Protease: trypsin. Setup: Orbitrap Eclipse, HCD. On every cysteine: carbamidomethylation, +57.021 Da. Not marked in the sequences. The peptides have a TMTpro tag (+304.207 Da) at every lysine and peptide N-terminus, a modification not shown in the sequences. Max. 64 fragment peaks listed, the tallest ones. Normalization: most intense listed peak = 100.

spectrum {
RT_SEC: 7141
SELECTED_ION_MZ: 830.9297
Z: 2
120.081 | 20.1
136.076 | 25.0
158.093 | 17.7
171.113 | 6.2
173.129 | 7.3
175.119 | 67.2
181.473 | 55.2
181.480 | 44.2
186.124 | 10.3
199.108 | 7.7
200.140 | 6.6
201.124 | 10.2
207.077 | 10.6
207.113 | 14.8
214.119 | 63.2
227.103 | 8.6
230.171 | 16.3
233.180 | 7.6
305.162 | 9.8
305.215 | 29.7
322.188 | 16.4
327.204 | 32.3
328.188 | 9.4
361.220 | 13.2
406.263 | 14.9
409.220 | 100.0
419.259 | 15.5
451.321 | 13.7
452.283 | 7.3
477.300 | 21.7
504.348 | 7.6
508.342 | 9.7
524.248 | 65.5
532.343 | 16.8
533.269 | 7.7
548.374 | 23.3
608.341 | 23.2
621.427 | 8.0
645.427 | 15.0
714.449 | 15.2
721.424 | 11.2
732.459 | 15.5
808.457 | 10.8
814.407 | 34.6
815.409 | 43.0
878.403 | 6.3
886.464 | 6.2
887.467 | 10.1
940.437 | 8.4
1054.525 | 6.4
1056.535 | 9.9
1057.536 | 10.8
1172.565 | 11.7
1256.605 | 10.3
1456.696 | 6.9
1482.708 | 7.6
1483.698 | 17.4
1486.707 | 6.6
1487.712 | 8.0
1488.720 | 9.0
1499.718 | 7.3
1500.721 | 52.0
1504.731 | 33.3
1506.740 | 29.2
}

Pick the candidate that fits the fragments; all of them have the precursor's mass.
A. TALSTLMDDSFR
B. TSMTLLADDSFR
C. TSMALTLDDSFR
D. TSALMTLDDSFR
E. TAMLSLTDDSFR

Answer: E
b and y ions matched in the spectrum: 6 for A, 5 for B, 6 for C, 6 for D and 10 for E.

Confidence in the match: 99%
What each peak is:
120.08  imm. F
158.09  y1-NH3
175.12  y1
305.16  y2-NH3
305.22  tag ion
322.19  y2
406.26  b1
409.22  y3
477.30  b2
524.25  y4
608.34  b3
721.42  b4
808.46  b5
940.44  y8